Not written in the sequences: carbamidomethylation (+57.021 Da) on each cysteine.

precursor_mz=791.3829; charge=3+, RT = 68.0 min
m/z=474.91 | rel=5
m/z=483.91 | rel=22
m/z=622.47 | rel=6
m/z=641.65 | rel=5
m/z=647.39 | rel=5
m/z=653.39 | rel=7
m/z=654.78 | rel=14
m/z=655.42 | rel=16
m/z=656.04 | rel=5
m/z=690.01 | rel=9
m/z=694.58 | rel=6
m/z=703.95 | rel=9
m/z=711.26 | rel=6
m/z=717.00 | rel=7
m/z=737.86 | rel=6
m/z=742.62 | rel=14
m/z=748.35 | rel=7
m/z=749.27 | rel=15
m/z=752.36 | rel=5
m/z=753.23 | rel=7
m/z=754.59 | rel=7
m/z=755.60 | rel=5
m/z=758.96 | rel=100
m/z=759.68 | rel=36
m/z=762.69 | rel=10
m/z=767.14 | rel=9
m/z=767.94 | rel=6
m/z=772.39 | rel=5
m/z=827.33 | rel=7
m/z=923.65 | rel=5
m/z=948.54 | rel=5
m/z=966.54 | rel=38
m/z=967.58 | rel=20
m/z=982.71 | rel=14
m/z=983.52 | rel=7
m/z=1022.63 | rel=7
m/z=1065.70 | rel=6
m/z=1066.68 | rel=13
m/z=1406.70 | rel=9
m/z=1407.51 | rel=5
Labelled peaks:
653.39  y6
754.59  y7 +T
966.54  y9 +PD
1065.70  y10 +V
762.69  y14 2+
827.33  y15 2+ +E
982.71  y18 2+ +PDV
711.26  y19 3+ +S[+79.9663]
1406.70  b13
703.95  b13 2+
752.36  b14 2+ +P
622.47  b7-H3PO4
483.91  y9 2+ or b10-H3PO4 2+
758.96  precursor-H3PO4 3+
967.58  y9 M+1
1407.51  b13 M+1
Candidates, best first:
1. GAIS[+79.9663]PDVESQDKVPDTPPAQLK: probable
Chemical formula: C99H163N26O39P
Monoisotopic mass: 2371.1308 Da
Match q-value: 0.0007
Protein: FH1/FH2 domain-containing protein 3 (Fhod3, Q76LL6)
Residues: 918-939
Species: Mus musculus
Residues the ladder does not order: G1-I3, P5-V7, S9-K12, P17-K22

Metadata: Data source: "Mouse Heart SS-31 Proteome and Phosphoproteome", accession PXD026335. Biological source: Mus musculus. Experimental condition: material: heart; extract: phosphopeptide enrichment (Fe-IMAC); method: LTQ Orbitrap Velos, CID ion trap MS/MS. Enzyme: trypsin. Fragmentation = CID. Low-resolution MS/MS; allow 0.5 m/z on fragment masses.